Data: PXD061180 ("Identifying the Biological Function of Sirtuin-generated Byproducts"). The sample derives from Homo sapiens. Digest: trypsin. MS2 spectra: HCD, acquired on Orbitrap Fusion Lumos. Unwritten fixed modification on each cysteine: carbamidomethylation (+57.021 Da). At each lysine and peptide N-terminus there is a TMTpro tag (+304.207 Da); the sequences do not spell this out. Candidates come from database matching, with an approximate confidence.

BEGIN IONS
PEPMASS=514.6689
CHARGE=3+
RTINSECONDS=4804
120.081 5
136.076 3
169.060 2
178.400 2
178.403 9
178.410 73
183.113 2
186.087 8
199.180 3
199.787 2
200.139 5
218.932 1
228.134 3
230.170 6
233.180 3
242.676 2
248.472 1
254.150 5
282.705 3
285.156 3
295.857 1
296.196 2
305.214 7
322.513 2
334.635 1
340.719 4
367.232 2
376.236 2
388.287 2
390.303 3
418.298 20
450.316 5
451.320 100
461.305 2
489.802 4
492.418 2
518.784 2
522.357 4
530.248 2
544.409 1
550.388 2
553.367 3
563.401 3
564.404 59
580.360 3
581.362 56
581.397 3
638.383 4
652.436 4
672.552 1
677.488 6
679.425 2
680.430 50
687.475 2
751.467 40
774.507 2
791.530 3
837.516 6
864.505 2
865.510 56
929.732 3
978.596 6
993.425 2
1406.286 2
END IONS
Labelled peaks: 451.320: y1+, 564.404: y2+, 865.510: b5+, 581.362: b2+, 680.430: b3+, 751.467: b4+, 418.298: b1+, 186.087: int. AN, 305.214: whole tag, 978.596: b6+, 677.488: y3+, 837.516: a5+, 200.139: int. NL-CO, 652.436: a3+, 228.134: int. NL, 390.303: a1+, 553.367: a2+, 136.076: imm. Y, 285.156: int. VAN, 791.530: y4+, 282.705: y2++, 774.507: y4-NH3+
Potential peptides:
- LYVANLIK: 0.99
Elemental formula: C61[13C]14H126N12[15N]4O17; Monoisotopic mass: 1540.9838 Da; Mass error: +0.7 ppm; Share of listed intensity explained: 71%; Protein: Aldehyde dehydrogenase, mitochondrial (ALDH2, P05091); Location: 219-226; Species: Homo sapiens; Measured neutral mass: 1540.985 Da; Specificity: one end was not made by the enzyme; Residues whose order the peaks leave open: none